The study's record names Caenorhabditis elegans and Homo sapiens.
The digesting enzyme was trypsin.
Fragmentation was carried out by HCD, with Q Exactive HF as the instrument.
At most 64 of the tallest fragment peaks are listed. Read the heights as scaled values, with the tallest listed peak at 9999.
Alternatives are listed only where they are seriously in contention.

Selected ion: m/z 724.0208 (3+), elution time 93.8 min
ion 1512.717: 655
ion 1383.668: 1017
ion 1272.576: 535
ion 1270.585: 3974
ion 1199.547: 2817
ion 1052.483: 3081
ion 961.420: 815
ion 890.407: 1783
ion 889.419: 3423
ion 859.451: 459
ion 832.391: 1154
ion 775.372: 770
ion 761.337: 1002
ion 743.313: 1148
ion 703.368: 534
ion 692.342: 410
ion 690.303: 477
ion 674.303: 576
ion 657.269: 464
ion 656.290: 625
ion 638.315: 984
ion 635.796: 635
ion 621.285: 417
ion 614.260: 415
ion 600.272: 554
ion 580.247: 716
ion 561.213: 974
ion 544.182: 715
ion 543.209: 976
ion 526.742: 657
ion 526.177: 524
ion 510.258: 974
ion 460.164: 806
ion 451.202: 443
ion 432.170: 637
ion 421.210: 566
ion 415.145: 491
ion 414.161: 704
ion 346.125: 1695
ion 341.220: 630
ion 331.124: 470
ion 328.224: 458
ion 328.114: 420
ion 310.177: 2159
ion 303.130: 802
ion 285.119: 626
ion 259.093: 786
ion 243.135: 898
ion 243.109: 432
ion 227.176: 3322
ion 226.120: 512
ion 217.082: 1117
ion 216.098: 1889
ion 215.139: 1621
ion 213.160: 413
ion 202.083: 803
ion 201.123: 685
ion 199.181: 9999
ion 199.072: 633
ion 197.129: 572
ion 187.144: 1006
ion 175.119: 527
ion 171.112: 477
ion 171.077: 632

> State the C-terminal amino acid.
K = lysine.

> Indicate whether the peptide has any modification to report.
Negative.

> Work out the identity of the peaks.
310.177 y_2+ +YK | 510.258 y_4+ +AE | 638.315 y_5+ +Q | 775.372 y_6+ +H | 832.391 y_7+ +G | 889.419 y_8+ +G | 1052.483 y_9+ +Y | 526.742 y_9++ | 1199.547 y_10+ +F | 600.272 y_10++ | 1270.585 y_11+ +A | 635.796 y_11++ | 1383.668 y_12+ +I | 692.342 y_12++ | 1512.717 y_13+ +E | 227.176 b_2+ +II | 328.224 b_3+ +T | 421.210 y_3-H2O+ | 621.285 y_5-NH3+ | 199.181 a_2+ | 187.144 int. IT-CO | 197.129 int. IT-H2O | 199.072 int. SE-H2O | 202.083 int. NS | 215.139 int. IT | 216.098 int. TN | 217.082 int. SE | 243.135 int. EI | 259.093 int. EE | 285.119 int. TNS-H2O | 303.130 int. TNS | 328.114 int. SEE-H2O | 331.124 int. NSE | 346.125 int. SEE | 432.170 int. TNSE | 460.164 int. NSEE

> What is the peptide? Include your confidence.
IITNSEEIAFYGGHQAEYK (prob. 99%)

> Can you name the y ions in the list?
y2, y4, y5, y6, y7, y8, y9, y10, y11, y12 and y13.

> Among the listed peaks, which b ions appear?
b2 and b3.